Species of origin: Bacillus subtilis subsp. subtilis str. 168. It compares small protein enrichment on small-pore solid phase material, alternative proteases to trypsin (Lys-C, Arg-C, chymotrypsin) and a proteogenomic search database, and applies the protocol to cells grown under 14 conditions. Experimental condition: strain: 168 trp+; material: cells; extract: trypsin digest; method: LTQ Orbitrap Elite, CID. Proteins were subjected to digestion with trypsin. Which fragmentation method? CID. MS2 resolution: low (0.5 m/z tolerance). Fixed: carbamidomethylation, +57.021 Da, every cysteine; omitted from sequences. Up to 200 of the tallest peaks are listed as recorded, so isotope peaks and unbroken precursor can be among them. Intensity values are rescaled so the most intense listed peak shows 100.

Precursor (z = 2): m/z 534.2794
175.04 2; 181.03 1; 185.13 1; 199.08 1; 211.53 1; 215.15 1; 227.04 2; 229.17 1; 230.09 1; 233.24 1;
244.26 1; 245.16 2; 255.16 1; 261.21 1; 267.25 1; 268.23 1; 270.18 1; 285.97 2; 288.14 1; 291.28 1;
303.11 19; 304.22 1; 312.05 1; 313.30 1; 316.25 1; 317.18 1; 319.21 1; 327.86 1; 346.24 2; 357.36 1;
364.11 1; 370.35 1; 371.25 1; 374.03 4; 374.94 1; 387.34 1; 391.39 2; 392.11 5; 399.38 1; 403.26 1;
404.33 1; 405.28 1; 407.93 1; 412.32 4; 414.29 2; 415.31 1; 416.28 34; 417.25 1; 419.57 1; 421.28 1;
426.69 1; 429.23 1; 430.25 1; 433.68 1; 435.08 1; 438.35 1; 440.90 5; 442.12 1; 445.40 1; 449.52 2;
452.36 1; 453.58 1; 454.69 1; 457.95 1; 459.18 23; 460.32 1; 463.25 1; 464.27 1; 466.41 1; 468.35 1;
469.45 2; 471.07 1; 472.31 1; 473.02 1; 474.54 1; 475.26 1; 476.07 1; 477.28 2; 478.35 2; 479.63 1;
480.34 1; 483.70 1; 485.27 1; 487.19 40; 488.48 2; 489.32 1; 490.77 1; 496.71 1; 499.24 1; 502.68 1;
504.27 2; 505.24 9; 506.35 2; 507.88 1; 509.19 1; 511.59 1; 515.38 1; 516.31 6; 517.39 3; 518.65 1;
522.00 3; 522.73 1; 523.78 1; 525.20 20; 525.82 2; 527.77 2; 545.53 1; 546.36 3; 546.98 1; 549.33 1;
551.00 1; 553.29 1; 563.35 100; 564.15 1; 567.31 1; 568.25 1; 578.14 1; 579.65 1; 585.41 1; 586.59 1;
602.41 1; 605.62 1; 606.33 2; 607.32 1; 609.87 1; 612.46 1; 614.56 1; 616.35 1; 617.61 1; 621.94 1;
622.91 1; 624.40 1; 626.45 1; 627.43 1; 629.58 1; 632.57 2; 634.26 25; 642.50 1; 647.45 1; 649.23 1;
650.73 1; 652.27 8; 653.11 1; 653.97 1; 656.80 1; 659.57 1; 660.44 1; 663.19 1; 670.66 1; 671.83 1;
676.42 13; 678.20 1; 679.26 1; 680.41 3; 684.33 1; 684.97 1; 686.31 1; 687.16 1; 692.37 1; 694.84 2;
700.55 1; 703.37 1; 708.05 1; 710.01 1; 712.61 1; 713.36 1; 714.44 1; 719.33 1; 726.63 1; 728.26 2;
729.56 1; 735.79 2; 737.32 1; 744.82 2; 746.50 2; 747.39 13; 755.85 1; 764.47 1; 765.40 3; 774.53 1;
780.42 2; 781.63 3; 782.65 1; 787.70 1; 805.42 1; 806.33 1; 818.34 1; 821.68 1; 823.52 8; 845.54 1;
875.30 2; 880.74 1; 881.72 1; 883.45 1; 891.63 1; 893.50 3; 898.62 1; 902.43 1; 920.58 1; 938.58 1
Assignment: EDFIFLQR
Match confidence: 0.99
Formula: C50H74N12O14; Monoisotopic mass: 1066.5447 Da; Error: -0.5 ppm; Explained intensity: 64%; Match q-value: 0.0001; Protein match: Uncharacterized protein YeaC (yeaC, P94474); Taxon: Bacillus subtilis; Observed mass: 1066.544 Da
Labelled peaks: 245.16 (b_2), 303.11 (y_2), 374.03 (b_3-H2O), 374.94 (b_3-H2O iso1), 392.11 (b_3), 412.32 (y_6²⁺), 416.28 (y_3), 417.25 (y_3 iso1), 487.19 (b_4-H2O), 505.24 (b_4), 506.35 (b_4 iso1), 525.20 (parent-H2O²⁺), 546.36 (y_4-NH3), 563.35 (y_4), 634.26 (b_5-H2O), 652.27 (b_5), 653.11 (b_5 iso1), 676.42 (y_5), 747.39 (b_6-H2O), 765.40 (b_6), 823.52 (y_6), 875.30 (b_7-H2O), 893.50 (b_7)